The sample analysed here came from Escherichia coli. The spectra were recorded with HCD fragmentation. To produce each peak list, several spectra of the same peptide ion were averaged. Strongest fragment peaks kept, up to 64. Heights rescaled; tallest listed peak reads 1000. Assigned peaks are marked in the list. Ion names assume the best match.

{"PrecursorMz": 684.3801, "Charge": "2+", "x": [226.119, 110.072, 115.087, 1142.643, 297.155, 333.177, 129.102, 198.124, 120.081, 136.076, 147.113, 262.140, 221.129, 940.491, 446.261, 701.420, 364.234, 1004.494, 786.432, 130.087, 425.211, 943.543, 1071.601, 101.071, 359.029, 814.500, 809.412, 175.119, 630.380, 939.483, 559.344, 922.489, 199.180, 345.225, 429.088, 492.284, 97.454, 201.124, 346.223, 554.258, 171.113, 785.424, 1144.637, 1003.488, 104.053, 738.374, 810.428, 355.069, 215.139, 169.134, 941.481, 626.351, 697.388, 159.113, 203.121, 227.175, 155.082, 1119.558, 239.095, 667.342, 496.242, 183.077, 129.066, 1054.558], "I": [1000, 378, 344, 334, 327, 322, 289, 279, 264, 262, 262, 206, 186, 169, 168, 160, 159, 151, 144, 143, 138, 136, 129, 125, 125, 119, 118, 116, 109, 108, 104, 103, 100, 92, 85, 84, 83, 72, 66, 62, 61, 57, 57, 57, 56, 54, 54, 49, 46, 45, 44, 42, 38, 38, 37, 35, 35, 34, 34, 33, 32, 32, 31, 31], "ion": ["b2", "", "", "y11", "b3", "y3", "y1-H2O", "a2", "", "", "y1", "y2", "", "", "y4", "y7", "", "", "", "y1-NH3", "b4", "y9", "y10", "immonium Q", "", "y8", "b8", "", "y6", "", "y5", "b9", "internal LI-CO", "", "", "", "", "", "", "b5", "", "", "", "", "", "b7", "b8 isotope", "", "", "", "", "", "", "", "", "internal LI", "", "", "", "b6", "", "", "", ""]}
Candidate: PQAQELAALIADK (99%)
Modified residues: none
Chemical formula: C60H102N16O20
Calculated monoisotopic mass: 1366.7456 Da
Share of listed intensity explained: 57%
Bonds covered: 11 of 12
Source protein: Mannitol-1-phosphate 5-dehydrogenase (mtlD, P09424)
Location: 340-352
Taxon: Escherichia coli
Order not fixed by the main ion series: P1-Q2